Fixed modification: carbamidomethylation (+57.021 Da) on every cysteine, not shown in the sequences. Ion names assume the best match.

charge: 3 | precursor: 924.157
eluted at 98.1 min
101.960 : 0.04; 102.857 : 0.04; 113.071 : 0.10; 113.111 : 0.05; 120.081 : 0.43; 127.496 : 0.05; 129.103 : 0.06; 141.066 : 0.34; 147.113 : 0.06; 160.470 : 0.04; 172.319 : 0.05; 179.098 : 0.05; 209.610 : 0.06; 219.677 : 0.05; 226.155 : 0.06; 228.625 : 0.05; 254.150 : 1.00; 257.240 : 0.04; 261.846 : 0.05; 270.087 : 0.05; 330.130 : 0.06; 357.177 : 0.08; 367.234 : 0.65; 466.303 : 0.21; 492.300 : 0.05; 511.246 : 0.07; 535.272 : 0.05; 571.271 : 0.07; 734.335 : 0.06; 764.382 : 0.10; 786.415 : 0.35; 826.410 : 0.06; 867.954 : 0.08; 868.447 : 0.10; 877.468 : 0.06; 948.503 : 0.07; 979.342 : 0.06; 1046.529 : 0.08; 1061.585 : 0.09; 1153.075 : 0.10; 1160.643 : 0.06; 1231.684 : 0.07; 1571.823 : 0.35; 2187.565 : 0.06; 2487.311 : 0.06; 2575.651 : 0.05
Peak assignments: {"a1": 113.071, "y1-H2O": 129.103, "b1": 141.066, "y1": 147.113, "a2": 226.155, "b2": 254.150, "int. DVD": 330.130, "int. DLQ": 357.177, "b3": 367.234, "b4": 466.303, "y4": 535.272, "y6": 764.382, "y14++": 786.415, "y15++": 867.954, "y7": 877.468, "y8": 948.503, "y9": 1061.585, "y20++": 1153.075, "y10": 1160.643, "y11": 1231.684, "y14": 1571.823, "b22": 2487.311}
ID: (+43.01)-PLLVDVDLQYPQDAVLALTQNHHK
Assignment confidence: 99%
Chemical formula: C124H196N34O38 | Theoretical neutral mass: 2769.4450 Da | Matched intensity: 70% | From protein: Inter-alpha-trypsin inhibitor heavy chain H1 (ITIH1, P19827) | Protein's organism: Homo sapiens | Observed mass: 2769.449 Da | Residues whose order the peaks leave open: D5-Q9, P11-D13, T19-Q20, N21-H22

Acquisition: The biological source of the sample is Homo sapiens. Conditions of this sample: extract: depleted plasma, basic reversed-phase peptide fraction; fraction: 6. Proteins were subjected to digestion with trypsin. Fragmentation | HCD.